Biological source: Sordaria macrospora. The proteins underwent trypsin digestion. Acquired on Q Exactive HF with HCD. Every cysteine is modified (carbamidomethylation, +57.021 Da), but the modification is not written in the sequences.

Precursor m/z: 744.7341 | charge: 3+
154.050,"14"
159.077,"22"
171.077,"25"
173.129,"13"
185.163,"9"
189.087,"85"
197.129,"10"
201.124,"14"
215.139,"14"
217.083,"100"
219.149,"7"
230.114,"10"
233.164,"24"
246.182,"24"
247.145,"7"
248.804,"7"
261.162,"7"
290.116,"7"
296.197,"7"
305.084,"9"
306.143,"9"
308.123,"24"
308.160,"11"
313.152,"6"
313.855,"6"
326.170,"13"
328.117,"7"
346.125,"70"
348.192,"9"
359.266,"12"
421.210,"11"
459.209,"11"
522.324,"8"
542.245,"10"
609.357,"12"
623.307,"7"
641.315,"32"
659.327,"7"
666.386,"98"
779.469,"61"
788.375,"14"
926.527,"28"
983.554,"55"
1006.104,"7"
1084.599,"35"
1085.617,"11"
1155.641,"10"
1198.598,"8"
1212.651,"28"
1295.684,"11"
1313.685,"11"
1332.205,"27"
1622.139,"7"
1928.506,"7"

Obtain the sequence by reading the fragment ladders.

Neutral mass 2231.180 Da (precursor m/z 744.7341, 3+).

From the C-terminus, the y series, with water plus one proton (19.018) as its origin:
y2 246.182: +227.164 = a mass that would fit K + V
y3 359.266: +113.084 = L/I
y4 522.324: +163.058 = Y
y5 609.357: +87.033 = S
y6 666.386: +57.029 = G
y7 779.469: +113.083 = L/I
y8 926.527: +147.058 = F
y9 983.554: +57.027 = G
y10 1084.599: +101.045 = T
y11 1155.641: +71.042 = A
y12 1212.651: +57.010 = G
y13 1313.685: +101.034 = T
From the final y ion to the full peptide (MH+): 918.50 = residues left unassigned

b-ion ladder, read starting at the N-terminus, from a single proton (1.007):
b2 217.083: +216.076 = a mass that would fit D + T, or E + S
b3 346.125: +129.042 = E
b4 459.209: +113.084 = L/I
b6 659.327: +200.118 = a mass that would fit L/I + S, or T + V

Joining the ladders at b 659.327 and y 1313.685: 260.18 = residues left unassigned

That gives [216.076]EL[200.118][260.18]TGATGFLGSYL[227.164]; these steps do not settle the rest. I and L are not distinguished.

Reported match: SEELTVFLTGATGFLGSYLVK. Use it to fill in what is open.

The gap of 216.076 is SE, calculated 216.075.
The gap of 200.118 is TV, calculated 200.116.
The gap of 260.18 is FL, calculated 260.152.
The gap of 227.164 is VK, calculated 227.163.
The peptide's calculated mass is 2231.173 Da.

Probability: 0.99
Peak labels:
- 159.08: int(TG)
- 173.13: int(TV-CO)
- 189.09: a2
- 197.13: int(LT-H2O)
- 201.12: int(TV)
- 215.14: int(LT)
- 217.08: b2
- 219.15: int(VF-CO)
- 230.11: int(TGA)
- 233.16: int(FL-CO)
- 246.18: y2
- 247.15: int(VF)
- 261.16: int(FL)
- 290.12: int(GSY-H2O)
- 306.14: int(TGF)
- 308.12: int(GSY)
- 328.12: b3-H2O
- 346.13: b3
- 348.19: int(TVF)
- 359.27: y3
- 421.21: int(LGSY)
- 459.21: b4
- 522.32: y4
- 542.25: b5-H2O
- 609.36: y5
- 641.32: b6-H2O
- 659.33: b6
- 666.39: y6
- 779.47: y7
- 788.38: b7-H2O
- 926.53: y8
- 983.55: y9
- 1084.60: y10
- 1155.64: y11
- 1212.65: y12
- 1295.68: y13-H2O
- 1313.69: y13